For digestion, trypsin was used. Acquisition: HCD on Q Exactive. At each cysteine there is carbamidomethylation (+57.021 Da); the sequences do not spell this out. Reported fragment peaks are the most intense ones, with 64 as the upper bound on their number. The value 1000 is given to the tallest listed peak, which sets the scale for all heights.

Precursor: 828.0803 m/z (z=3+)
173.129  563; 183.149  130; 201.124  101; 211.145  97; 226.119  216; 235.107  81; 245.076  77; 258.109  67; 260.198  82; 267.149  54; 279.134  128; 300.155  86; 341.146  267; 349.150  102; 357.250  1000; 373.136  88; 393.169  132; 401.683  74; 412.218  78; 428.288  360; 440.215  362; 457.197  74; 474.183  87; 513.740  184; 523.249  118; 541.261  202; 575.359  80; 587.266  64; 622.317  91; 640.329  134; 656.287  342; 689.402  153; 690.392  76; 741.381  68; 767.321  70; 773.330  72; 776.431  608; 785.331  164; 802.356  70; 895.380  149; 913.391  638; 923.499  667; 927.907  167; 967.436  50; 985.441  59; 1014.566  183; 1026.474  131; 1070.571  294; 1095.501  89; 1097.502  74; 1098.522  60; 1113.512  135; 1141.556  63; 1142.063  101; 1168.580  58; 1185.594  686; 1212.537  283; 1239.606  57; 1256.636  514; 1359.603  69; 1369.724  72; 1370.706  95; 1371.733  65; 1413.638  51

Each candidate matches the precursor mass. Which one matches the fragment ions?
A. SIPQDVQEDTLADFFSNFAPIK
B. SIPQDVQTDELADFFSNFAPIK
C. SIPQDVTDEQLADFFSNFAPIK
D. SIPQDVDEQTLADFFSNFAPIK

C, that is, SIPQDVTDEQLADFFSNFAPIK. Matches (b and y ions) = 16 for A, 16 for B, 18 for C and 16 for D.

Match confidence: secure
Fragment assignments:
m/z 260.198: y2
m/z 357.250: y3
m/z 428.288: y4
m/z 575.359: y5
m/z 689.402: y6
m/z 776.431: y7
m/z 923.499: y8
m/z 1070.571: y9
m/z 1185.594: y10
m/z 1256.636: y11
m/z 1369.724: y12
m/z 1141.556: y20++
m/z 201.124: b2
m/z 541.261: b5
m/z 640.329: b6
m/z 741.381: b7
m/z 985.441: b9
m/z 1113.512: b10
m/z 1168.580: y10-NH3
m/z 1239.606: y11-NH3
m/z 523.249: b5-H2O
m/z 622.317: b6-H2O
m/z 967.436: b9-H2O
m/z 1095.501: b10-H2O
m/z 173.129: a2
m/z 183.149: int(IP-CO)
m/z 211.145: int(IP)
m/z 226.119: int(PQ)
m/z 235.107: int(FS)
m/z 245.076: int(DE)
m/z 258.109: int(EQ)
m/z 300.155: int(LAD)
m/z 341.146: int(PQD)
m/z 349.150: int(FSN)
m/z 373.136: int(DEQ)
m/z 440.215: int(PQDV)
m/z 474.183: int(TDEQ)
m/z 656.287: int(PQDVTD)
m/z 1142.063: y20++ isotope